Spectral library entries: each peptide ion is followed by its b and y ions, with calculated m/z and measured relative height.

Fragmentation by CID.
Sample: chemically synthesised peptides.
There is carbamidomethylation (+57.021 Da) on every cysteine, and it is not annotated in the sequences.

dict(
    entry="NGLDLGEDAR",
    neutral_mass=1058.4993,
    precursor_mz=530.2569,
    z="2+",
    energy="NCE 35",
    mz_values=np.array([172.07, 175.12, 246.16, 285.16, 330.67, 361.18, 388.18, 400.18, 444.72, 473.24, 490.23, 513.27, 547.25, 570.29, 660.33, 699.33, 775.36, 814.36, 885.39, 888.44, 945.46]),
    intensity_values=np.array([3.2, 1.3, 13.2, 33.5, 0.3, 7.8, 0.6, 19.7, 2.1, 4.1, 9.1, 40.0, 77.3, 2.7, 33.7, 3.8, 100.0, 12.2, 1.6, 7.4, 1.4]),
    label=["b2", "y1", "y2", "b3", "y6 2+", "y3", "y7 2+", "b4", "y8 2+", "y9 2+", "y4", "b5", "y5", "b6", "y6", "b7", "y7", "b8", "b9", "y8", "y9"]
)

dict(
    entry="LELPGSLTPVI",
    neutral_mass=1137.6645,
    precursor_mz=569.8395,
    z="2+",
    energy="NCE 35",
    mz_values=np.array([231.17, 243.13, 328.22, 356.22, 429.27, 453.27, 510.29, 542.35, 597.32, 629.39, 686.41, 710.41, 783.46, 811.46, 896.55, 908.51, 1007.58, 1025.59]),
    intensity_values=np.array([1.2, 33.8, 24.1, 45.1, 41.6, 3.3, 2.4, 13.8, 9.2, 1.0, 3.0, 41.4, 100.0, 38.1, 0.6, 1.2, 15.3, 0.4]),
    label=["y2", "b2", "y3", "b3", "y4", "b4", "b5", "y5", "b6", "y6", "y7", "b7", "y8", "b8", "y9", "b9", "b10", "y10"]
)

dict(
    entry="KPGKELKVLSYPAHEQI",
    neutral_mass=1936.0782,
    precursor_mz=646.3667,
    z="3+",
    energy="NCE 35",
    mz_values=np.array([226.15, 260.16, 283.18, 299.15, 327.20, 347.68, 389.20, 391.25, 411.27, 429.21, 440.78, 472.73, 497.33, 526.26, 529.27, 540.31, 540.84, 578.80, 597.30, 622.37, 653.40, 694.35, 699.39, 706.42, 763.91, 774.95, 781.49, 827.96, 839.47, 856.47, 857.42, 880.56, 903.50, 905.00, 944.45, 993.65, 1057.53, 1080.68, 1156.60, 1243.74, 1284.69, 1397.78]),
    intensity_values=np.array([4.5, 5.0, 2.5, 0.9, 1.6, 2.0, 4.4, 12.4, 4.0, 2.9, 20.2, 2.9, 49.6, 7.1, 3.9, 6.9, 27.9, 7.5, 64.9, 100.0, 6.9, 74.6, 10.7, 10.2, 2.9, 47.1, 14.4, 5.1, 35.3, 27.3, 28.9, 8.5, 21.4, 38.8, 43.4, 3.0, 18.9, 1.8, 8.1, 0.5, 0.7, 0.7]),
    label=["b2", "y2", "b3", "y5 2+", "b6 2+", "y6 2+", "y3", "b7 2+", "b4", "y7 2+", "b8 2+", "y8 2+", "b9 2+", "y4", "y9 2+", "b5", "b10 2+", "y10 2+", "y5", "b11 2+", "b6", "y6", "y12 2+", "b13 2+", "y13 2+", "b14 2+", "b7", "y14 2+", "b15 2+", "y15 2+", "y7", "b8", "b16 2+", "y16 2+", "y8", "b9", "y9", "b10", "y10", "b11", "y11", "y12"]
)

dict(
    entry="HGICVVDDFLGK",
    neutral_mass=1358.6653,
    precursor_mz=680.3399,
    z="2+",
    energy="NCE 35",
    mz_values=np.array([195.09, 204.13, 308.17, 317.22, 397.21, 448.70, 464.29, 468.20, 522.23, 526.76, 567.27, 579.31, 583.30, 607.29, 611.81, 666.34, 694.34, 781.37, 793.41, 892.48, 896.39, 1043.46, 1052.51, 1156.55, 1165.59, 1213.57, 1222.61]),
    intensity_values=np.array([9.1, 10.4, 22.7, 12.0, 0.3, 0.4, 65.8, 11.7, 1.7, 3.5, 28.2, 70.6, 1.0, 1.1, 3.1, 23.0, 28.6, 71.0, 38.1, 26.2, 100.0, 37.7, 86.2, 75.5, 61.3, 23.5, 90.8]),
    label=["b2", "y2", "b3", "y3", "y7 2+", "b8 2+", "y4", "b4", "b9 2+", "y9 2+", "b5", "y5", "y10 2+", "b11 2+", "y11 2+", "b6", "y6", "b7", "y7", "y8", "b8", "b9", "y9", "b10", "y10", "b11", "y11"]
)

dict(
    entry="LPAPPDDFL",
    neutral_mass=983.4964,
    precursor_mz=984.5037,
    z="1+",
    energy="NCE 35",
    mz_values=np.array([279.17, 282.18, 379.23, 394.20, 476.29, 509.22, 591.31, 606.28, 703.33, 706.34, 774.37, 853.41, 871.42]),
    intensity_values=np.array([0.1, 0.1, 0.8, 0.1, 0.2, 0.1, 3.7, 3.7, 100.0, 13.8, 11.9, 10.5, 7.4]),
    label=["y2", "b3", "b4", "y3", "b5", "y4", "b6", "y5", "y6", "b7", "y7", "b8", "y8"]
)